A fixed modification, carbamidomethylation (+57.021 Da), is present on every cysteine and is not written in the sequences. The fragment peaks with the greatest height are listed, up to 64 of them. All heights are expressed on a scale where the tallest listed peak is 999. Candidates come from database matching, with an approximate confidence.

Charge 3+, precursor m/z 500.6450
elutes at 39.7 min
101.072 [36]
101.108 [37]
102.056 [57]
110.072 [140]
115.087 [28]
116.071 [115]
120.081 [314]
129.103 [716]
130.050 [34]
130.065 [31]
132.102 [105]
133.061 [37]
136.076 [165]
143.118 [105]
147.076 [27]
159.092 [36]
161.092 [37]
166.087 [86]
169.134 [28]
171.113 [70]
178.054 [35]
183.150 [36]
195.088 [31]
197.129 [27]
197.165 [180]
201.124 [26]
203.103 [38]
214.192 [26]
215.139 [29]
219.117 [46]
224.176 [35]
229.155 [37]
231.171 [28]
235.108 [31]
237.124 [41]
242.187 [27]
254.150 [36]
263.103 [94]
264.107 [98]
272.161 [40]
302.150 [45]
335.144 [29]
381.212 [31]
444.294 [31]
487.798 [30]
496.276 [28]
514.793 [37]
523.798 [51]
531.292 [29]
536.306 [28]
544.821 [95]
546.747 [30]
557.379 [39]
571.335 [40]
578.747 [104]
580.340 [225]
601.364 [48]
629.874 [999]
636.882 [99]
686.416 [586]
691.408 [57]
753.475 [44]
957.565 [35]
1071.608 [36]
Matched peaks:
mz,ion
231.17,y2+ +LV
444.29,y4+ +GR
557.38,y5+ +I
487.80,y9++
544.82,y10++ +N
601.36,y11++ +I
629.87,y12++ +G
686.42,y13++ +I
242.19,b2+ +KI
753.48,y7-NH3+
957.57,y9-NH3+
1071.61,y10-NH3+
536.31,y10-NH3++
224.18,b2-H2O+
101.11,a1+
214.19,a2+
143.12,IG-CO internal
171.11,IG internal
120.08,imm(F)
Candidates, best first:
* KIGINGFGRIGRLV | secure
Formula: C68H118N22O16
Monoisotopic mass: 1498.9096 Da
Mass error: +2.4 ppm
Intensity explained: 44%
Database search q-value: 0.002
Peptide ends: one end was not made by the enzyme

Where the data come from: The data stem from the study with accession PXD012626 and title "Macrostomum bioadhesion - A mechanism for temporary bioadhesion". The sample derives from Macrostomum lignano. Recorded for this sample: strain: DV1; material: tail tissue; extract: deglycosylated. Enzymatic digestion was performed using Lys-N. The spectra come from Q Exactive, and fragmentation was by HCD.